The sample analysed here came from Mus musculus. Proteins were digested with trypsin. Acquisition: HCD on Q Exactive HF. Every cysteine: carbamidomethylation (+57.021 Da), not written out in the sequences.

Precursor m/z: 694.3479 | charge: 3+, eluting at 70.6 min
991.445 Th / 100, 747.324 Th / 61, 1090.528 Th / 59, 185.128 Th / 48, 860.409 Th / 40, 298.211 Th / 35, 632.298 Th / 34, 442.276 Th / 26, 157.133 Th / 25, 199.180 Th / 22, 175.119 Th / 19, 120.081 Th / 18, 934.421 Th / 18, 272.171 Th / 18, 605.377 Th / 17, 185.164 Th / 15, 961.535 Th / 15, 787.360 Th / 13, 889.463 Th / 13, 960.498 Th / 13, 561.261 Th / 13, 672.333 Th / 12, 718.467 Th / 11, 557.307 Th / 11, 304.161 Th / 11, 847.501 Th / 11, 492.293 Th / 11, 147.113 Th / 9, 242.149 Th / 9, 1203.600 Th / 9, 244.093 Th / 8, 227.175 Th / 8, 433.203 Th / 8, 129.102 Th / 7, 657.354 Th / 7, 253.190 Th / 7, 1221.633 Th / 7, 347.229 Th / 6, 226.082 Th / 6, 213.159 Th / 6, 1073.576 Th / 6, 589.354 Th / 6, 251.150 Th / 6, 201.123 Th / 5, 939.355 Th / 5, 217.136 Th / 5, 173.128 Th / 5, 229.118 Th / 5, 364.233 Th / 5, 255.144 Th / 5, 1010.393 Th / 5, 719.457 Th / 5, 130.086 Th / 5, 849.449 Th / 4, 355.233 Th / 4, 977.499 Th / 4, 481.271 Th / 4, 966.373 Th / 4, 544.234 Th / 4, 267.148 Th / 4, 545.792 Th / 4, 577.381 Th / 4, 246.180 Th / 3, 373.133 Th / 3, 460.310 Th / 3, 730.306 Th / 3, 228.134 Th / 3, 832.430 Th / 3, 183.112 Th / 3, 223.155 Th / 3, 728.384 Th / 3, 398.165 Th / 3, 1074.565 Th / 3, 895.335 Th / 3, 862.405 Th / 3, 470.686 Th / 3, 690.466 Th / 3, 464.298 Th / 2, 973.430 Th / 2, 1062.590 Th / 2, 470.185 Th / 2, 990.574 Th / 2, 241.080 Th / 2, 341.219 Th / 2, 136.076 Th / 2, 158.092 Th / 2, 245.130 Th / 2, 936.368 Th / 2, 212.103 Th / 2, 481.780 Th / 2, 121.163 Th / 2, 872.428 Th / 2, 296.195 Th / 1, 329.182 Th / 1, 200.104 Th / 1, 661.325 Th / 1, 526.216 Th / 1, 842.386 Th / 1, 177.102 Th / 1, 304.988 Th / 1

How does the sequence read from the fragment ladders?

The precursor m/z of 694.3479 at charge 3+ translates to a neutral mass of 2080.022 Da.

y ions in order from the C-terminus, measured from water plus a proton (19.018):
y1 175.119: +156.101 = R
y2 304.161: +129.042 = E
y3 433.203: +129.042 = E
y4 561.261: +128.058 = Q
y5 632.298: +71.037 = A
y6 747.324: +115.026 = D
y7 860.409: +113.085 = L/I
y8 991.445: +131.036 = M
Subtract the last y ion from the whole peptide (MH+): 1089.58 = an unassigned stretch

Series: b; read from: N-terminus; start: a proton (1.007):
b2 242.149: +241.142 = maybe L/I + Q; order not shown
b3 355.233: +113.084 = L/I
b4 492.293: +137.060 = H
b5 605.377: +113.084 = L/I
b7 847.501: +242.124 = maybe E + L/I, or K + N; order not shown
b? 1221.633: +374.132 = an unassigned stretch

Between the cleavages of b 847.501 and y 991.445, by the precursor mass: 243.09 = maybe D + Q, or E + N, or G + W; order not shown

These singly charged ions give only part of the sequence: <gap 241.142>LHL<gap 242.124><gap 243.09>MLDAQEER. L is written for L/I.

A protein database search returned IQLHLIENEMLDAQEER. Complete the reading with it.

241.142 = IQ (calculated 241.143)
242.124 = IE (calculated 242.127)
243.09 = NE (calculated 243.086)
The peptide's calculated mass is 2080.026 Da.

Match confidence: 0.99
Fragment matches:
| m/z | ion |
|---|---|
| 158.092 | y1-NH3 |
| 175.119 | y1 |
| 199.180 | internal-LI-CO |
| 200.104 | internal-AQ |
| 201.123 | internal-LD-CO |
| 217.136 | internal-ML-CO |
| 223.155 | internal-LH-CO |
| 226.082 | internal-EN-H2O |
| 227.175 | internal-LI |
| 229.118 | internal-LD |
| 242.149 | b2 |
| 244.093 | internal-EN |
| 245.130 | internal-ML |
| 251.150 | internal-LH |
| 304.161 | y2 |
| 355.233 | b3 |
| 364.233 | internal-LHL |
| 373.133 | internal-ENE |
| 433.203 | y3 |
| 464.298 | a4 |
| 481.271 | b8++ |
| 492.293 | b4 |
| 544.234 | y4-NH3 |
| 545.792 | b9++ |
| 561.261 | y4 |
| 577.381 | a5 |
| 605.377 | b5 |
| 632.298 | y5 |
| 747.324 | y6 |
| 847.501 | b7 |
| 860.409 | y7 |
| 973.430 | y8-H2O |
| 991.445 | y8 |
| 1221.633 | b10 |